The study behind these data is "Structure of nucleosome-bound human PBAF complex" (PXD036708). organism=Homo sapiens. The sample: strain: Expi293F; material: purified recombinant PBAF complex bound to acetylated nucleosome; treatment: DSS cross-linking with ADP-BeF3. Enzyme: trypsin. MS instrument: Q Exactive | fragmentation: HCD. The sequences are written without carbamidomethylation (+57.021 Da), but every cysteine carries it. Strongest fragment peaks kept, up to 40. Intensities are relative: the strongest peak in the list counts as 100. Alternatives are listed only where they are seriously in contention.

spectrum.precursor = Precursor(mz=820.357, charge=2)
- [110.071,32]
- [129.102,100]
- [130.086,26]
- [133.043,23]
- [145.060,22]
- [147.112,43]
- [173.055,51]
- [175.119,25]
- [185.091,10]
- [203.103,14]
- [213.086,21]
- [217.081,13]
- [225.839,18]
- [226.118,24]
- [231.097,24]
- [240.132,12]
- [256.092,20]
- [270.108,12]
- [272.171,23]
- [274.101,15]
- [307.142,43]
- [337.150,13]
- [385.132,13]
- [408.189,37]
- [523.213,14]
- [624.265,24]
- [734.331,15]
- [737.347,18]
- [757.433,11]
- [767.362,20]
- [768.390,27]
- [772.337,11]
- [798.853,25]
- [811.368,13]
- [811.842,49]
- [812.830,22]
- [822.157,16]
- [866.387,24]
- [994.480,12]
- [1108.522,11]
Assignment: [Carbamyl]-ETEENKELTDTCK
Assignment confidence: fairly high
Mods: carbamylation on the N-terminus | Calculated mass: 1638.7043 Da | Share of listed intensity explained: 67% | Bonds covered: 11 of 12 | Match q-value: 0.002 | From protein: SWI/SNF complex subunit SMARCC1 (SMARCC1, Q92922) | Residues: 834-846 | Organism: Homo sapiens | Observed mass: 1638.699 Da | Order taken from the database: none
Annotated peaks:
129.102: y1-H2O
173.055: b1
811.842: p-NH3++
147.112: y1
307.142: y2
408.189: y3
130.086: y1-NH3
866.387: y7
624.265: y5
231.097: int TE
133.043: immonium C(cam)
145.060: a1
213.086: int TE-H2O
256.092: b2-H2O
737.347: y6
734.331: y12++
274.101: b2
203.103: int TE-CO
523.213: y4
385.132: b3-H2O
217.081: int TD
994.480: y8
1108.522: y9